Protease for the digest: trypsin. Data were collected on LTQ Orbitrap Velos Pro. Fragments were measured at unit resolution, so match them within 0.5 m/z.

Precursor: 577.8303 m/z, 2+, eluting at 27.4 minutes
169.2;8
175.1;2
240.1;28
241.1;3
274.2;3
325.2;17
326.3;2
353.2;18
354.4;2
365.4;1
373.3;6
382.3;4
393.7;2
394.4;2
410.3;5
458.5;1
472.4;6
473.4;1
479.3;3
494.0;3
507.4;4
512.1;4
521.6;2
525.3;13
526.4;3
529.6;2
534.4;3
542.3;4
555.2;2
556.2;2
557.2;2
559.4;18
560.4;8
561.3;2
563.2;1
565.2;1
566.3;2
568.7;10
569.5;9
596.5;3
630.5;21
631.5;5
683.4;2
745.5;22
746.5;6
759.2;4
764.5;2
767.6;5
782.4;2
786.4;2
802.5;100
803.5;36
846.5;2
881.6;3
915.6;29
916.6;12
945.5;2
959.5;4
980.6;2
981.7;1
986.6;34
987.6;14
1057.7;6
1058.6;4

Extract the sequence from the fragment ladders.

The precursor ion (m/z 577.8303, charge 2+) has a neutral mass of 1153.646 Da.

y ions in order from the C-terminus, measured from water plus a proton (19.018):
y1 175.1: +156.1 = R
y2 274.2: +99.1 = V
y3 373.3: +99.1 = V
y4 472.4: +99.1 = V
y5 559.4: +87.0 = S
y6 630.5: +71.1 = A
y7 745.5: +115.0 = D
y8 802.5: +57.0 = G
y9 915.6: +113.1 = L/I
y10 986.6: +71.0 = A
y11 1057.7: +71.1 = A
Going from the last y ion to the whole peptide (MH+): 97.0 = P

b series | from N-terminus | start H+ (1.007):
b2 169.2: +168.2 = maybe A + P; order not shown
b3 240.1: +70.9 = A
b4 353.2: +113.1 = L/I
b5 410.3: +57.1 = G
b6 525.3: +115.0 = D
b7 596.5: +71.2 = A
b 782.4: +185.9 = maybe W, or A + D, or E + G, or S + V; order not shown
b 881.6: +99.2 = V
b 980.6: +99.0 = V
Remainder from the last b ion to MH+ minus water: 156.0 = R

The peptide in the match is PAALGDASVVVR, at 1153.646 Da by calculation. The ladders do not distinguish L from I.

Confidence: 0.99
Assignments: y1 +R 175.1 | y2 +V 274.2 | y3 +V 373.3 | y4 +V 472.4 | y5 +S 559.4 | y6 +A 630.5 | y7 +D 745.5 | y8 +G 802.5 | y9 +L 915.6 | y10 +A 986.6 | y10(2+) 494.0 | y11 +A 1057.7 | b2 +PA 169.2 | b3 +A 240.1 | b4 +L 353.2 | b5 +G 410.3 | b6 +D 525.3 | b7 +A 596.5 | b9 +SV 782.4 | b10 +V 881.6 | b11 +V 980.6 | y5-17 542.3 | b6-18 507.4 | b9-18 764.5 | a4 325.2 | a5 382.3 | precursor-18(2+) 568.7 | b4 isotope 354.4 | y4 isotope 473.4 | b6 isotope 526.4 | y5 isotope 560.4 | y6 isotope 631.5 | y7 isotope 746.5 | y8 isotope 803.5 | y9 isotope 916.6 | b11 isotope 981.7 | y10 isotope 987.6 | y11 isotope 1058.6